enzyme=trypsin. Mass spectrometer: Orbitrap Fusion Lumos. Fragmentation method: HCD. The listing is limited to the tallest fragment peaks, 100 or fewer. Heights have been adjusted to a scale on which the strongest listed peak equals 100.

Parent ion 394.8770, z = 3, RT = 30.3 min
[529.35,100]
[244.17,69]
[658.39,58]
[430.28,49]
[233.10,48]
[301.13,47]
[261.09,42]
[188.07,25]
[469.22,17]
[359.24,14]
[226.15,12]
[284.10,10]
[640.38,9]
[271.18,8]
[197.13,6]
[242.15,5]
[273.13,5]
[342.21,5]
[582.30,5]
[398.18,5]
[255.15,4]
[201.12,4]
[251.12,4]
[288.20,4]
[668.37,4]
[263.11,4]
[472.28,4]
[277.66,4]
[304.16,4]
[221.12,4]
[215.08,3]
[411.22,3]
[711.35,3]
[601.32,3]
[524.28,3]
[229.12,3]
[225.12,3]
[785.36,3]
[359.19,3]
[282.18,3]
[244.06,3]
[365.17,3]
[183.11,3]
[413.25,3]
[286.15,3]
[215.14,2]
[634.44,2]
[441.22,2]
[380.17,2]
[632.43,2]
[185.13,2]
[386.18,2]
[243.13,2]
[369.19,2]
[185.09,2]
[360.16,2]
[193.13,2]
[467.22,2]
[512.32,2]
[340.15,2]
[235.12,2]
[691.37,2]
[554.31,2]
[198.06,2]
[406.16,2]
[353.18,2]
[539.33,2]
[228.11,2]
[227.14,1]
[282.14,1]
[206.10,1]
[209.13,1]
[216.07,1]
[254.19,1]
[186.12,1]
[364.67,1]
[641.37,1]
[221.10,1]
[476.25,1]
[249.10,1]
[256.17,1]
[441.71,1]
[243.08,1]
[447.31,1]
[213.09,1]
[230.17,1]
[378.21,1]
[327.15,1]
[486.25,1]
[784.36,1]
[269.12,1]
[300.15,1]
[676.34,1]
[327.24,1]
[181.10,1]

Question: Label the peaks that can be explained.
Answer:
mz,ion
244.17,y2
301.13,b2
469.22,b4
226.15,y2-18
273.13,a2
582.30,b5
398.18,b3
472.28,y4
411.22,int PAIE
711.35,b6
601.32,y5
359.19,y3
282.18,int PAI
441.22,a4
380.17,b3-18
554.31,a5
227.14,y2-17

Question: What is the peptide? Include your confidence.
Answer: YHPAIEIDPK
Conf.: firm

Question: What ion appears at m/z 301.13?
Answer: At m/z 301.13 the ion is b2, which denotes the first 2 residues (YH), charge 1+.

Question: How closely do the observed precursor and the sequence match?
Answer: Calculated m/z: 394.8766; error: +0.9 ppm.